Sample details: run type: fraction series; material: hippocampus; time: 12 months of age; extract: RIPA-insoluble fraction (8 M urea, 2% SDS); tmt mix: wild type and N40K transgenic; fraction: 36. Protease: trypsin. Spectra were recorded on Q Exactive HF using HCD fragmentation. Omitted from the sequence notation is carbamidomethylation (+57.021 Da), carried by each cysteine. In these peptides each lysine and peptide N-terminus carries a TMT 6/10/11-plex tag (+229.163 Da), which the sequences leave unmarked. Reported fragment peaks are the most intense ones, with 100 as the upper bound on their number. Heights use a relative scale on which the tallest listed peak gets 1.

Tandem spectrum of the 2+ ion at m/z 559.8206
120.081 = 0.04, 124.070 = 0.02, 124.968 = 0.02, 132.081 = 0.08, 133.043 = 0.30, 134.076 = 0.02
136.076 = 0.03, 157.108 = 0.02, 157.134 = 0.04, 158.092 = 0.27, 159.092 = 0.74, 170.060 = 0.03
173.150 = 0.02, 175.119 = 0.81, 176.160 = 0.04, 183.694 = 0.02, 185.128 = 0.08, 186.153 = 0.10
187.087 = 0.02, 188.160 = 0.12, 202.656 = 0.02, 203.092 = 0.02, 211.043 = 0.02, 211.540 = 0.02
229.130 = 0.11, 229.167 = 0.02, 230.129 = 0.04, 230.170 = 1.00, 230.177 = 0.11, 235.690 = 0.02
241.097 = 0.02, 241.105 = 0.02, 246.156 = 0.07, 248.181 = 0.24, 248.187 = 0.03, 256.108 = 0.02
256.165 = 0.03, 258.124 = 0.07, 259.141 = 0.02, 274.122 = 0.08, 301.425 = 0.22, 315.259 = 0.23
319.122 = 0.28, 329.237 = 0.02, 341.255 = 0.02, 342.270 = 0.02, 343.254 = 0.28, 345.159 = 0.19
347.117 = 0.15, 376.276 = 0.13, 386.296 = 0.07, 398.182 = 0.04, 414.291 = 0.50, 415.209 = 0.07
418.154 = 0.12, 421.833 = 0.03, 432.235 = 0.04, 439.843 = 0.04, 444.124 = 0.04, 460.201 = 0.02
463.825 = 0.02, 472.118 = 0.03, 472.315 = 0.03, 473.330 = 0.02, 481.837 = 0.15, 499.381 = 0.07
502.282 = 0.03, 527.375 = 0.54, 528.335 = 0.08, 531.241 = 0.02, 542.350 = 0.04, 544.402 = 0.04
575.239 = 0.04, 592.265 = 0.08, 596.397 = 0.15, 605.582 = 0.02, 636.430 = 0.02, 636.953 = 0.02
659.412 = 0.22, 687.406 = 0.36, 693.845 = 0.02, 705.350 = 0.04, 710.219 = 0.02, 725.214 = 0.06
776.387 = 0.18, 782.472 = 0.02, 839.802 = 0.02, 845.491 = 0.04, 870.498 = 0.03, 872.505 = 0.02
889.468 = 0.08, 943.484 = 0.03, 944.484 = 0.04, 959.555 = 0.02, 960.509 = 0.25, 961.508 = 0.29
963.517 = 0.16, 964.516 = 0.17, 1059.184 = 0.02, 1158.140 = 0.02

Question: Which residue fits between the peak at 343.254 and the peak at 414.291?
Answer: A residue mass of 71.037, that of alanine (A), matches the observed gap of 71.037.

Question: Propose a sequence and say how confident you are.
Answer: LALCWAR, very high, 99%

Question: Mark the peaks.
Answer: [(133.043, "immonium C(cam)"), (157.108, "y1-H2O"), (157.134, "int(AL-CO)"), (158.092, "y1-NH3"), (159.092, "immonium W"), (175.119, "y1"), (185.128, "int(AL)"), (229.130, "y2-NH3"), (230.129, "int(WA-CO)"), (230.170, "intact tag"), (246.156, "y2"), (258.124, "int(WA)"), (274.122, "int(LC)"), (315.259, "a1"), (319.122, "int(CW-CO)"), (343.254, "b1"), (345.159, "int(ALC)"), (347.117, "int(CW)"), (386.296, "a2"), (414.291, "b2"), (415.209, "y3-NH3"), (418.154, "int(CWA)"), (432.235, "y3"), (460.201, "int(LCW)"), (499.381, "a3"), (527.375, "b3"), (531.241, "int(ALCW)"), (575.239, "y4-NH3"), (592.265, "y4"), (659.412, "a4"), (687.406, "b4"), (705.350, "y5"), (776.387, "y6")]

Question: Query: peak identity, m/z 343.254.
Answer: m/z 343.254 is b1: the first residue (L), charge 1+.